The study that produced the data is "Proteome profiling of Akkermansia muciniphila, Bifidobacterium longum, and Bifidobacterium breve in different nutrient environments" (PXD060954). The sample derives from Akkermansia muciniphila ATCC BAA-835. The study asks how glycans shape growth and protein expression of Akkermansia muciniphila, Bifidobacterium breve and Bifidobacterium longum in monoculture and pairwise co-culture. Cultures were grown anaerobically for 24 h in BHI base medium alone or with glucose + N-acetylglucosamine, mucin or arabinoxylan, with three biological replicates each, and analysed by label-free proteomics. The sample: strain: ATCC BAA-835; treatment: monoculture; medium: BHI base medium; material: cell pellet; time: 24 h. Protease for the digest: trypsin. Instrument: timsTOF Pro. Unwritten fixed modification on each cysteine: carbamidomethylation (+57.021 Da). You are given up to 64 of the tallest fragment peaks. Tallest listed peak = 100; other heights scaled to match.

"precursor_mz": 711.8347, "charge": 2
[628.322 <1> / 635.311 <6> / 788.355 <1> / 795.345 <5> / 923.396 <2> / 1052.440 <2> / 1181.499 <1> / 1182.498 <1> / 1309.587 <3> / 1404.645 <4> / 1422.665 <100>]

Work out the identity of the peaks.
635.311 = y5; 795.345 = y6; 923.396 = y7; 1052.440 = y8; 1181.499 = y9; 1309.587 = y10; 628.322 = b5; 788.355 = b6; 1422.665 = precursor; 1182.498 = y9 13C

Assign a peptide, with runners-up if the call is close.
{"LKEEQCPEAYR": 0.99}

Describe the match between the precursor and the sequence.
The calculated m/z equals 711.8377; accordingly, the error equals -4.3 ppm.